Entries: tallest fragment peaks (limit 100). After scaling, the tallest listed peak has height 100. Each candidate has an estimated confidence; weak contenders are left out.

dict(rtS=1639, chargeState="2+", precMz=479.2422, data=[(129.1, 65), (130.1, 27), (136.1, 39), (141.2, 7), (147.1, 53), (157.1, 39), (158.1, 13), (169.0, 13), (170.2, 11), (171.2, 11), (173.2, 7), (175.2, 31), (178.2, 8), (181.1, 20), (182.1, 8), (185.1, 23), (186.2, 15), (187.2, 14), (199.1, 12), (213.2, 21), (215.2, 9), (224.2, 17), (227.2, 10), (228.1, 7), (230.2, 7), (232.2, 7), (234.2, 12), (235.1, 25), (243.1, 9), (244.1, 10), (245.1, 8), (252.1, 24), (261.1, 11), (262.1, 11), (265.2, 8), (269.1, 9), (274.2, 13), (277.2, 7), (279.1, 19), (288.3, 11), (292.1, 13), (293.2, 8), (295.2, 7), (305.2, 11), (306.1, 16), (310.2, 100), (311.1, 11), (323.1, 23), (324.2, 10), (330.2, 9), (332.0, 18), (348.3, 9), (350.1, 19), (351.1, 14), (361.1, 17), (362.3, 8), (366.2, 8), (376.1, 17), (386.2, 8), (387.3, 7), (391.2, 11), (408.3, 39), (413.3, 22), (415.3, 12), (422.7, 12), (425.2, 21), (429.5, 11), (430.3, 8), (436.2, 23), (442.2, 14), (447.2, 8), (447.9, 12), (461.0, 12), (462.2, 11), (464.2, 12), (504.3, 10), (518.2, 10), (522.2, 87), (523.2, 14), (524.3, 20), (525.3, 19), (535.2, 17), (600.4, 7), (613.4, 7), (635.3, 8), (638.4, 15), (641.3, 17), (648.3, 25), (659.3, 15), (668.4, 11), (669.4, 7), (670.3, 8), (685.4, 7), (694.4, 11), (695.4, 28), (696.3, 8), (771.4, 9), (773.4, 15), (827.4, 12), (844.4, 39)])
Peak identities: 310.2 (y2); 522.2 (y4); 129.1 (y1-H2O); 147.1 (y1); 844.4 (y7); 136.1 (Imm-Y); 157.1 (a2); 648.3 (b6); 185.1 (b2); 436.2 (b4); 425.2 (y3); 641.3 (y5-H2O); 773.4 (y6); 659.3 (y5); 523.2 (y4+i); 292.1 (y2-H2O); 827.4 (y7-NH3)
Leading candidate: IANHPDYK
Posterior probability: 99%
Lower-ranked matches: -
Modified residues: none
Precursor error: -1.8 ppm
Share of listed intensity explained: 36%
Protein match: Glutamate--cysteine ligase catalytic subunit (GCLC, P48506)
Location: 581-588
Organism: Homo sapiens
Cleavage: one end was not made by the enzyme
Residues whose order the peaks leave open: none

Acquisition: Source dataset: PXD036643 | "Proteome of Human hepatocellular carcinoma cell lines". The biological material was derived from Homo sapiens. Recorded for this sample: run type: fraction series; strain: HCCLM3; material: cultured cells; health: hepatocellular carcinoma; medium: DMEM with 10% fetal bovine serum; extract: whole-cell lysate tryptic peptides, high-pH reversed-phase fractionated; fraction: 2. Proteins were digested with trypsin. Tandem mass spectra were obtained on Q Exactive HF by means of HCD fragmentation. The fragment scans are low resolution (about ±0.5 m/z).